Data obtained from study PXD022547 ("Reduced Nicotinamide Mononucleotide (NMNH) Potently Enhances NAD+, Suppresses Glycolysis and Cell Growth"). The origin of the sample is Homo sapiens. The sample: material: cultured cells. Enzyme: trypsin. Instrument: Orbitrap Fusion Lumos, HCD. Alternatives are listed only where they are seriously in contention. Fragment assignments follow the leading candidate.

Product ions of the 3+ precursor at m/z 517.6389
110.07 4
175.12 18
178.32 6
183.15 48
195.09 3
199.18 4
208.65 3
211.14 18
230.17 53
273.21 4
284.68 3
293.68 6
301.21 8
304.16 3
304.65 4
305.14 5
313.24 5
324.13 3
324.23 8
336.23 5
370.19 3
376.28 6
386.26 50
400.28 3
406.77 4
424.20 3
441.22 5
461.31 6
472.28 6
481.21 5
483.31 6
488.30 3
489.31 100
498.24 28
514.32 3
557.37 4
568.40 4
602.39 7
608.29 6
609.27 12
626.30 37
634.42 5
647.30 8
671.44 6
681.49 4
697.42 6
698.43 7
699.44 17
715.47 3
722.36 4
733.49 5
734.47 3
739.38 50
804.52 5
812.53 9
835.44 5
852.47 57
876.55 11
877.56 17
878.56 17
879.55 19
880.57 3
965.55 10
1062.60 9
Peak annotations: 110.07: Imm-H; 175.12: y1; 183.15: int(PI-CO); 195.09: int(GH); 211.14: int(PI); 230.17: tag ion; 284.68: b3-H2O 2+; 293.68: b3 2+; 304.16: y2; 304.65: y5-H2O 2+; 305.14: y5-NH3 2+; 324.13: int(GHE); 324.23: int(PIL); 370.19: y6 2+; 406.77: b5 2+; 424.20: y3-NH3; 441.22: y3; 461.31: a2; 472.28: b2-NH3; 481.21: y4-NH3; 489.31: b2; 498.24: y4; 568.40: int(K(+229.16)PI); 608.29: y5-H2O; 609.27: y5-NH3; 626.30: y5; 671.44: a4; 681.49: int(K(+229.16)PIL); 699.44: b4; 722.36: y6-NH3; 739.38: y6; 812.53: b5; 835.44: y7-NH3; 852.47: y7; 965.55: y8; 1062.60: y9
Peptide call: MK(+229.16)PILLQGHER (0.99)
Modifications: a TMT 6/10/11-plex tag on K2
Chemical formula: C66[13C]4H120N19[15N]O17S
Calculated monoisotopic mass: 1549.8966 Da
Explained intensity: 71%
Cleavages seen: 9 of 10
Observed mass: 1549.895 Da
Residues whose order the peaks leave open: M1-K2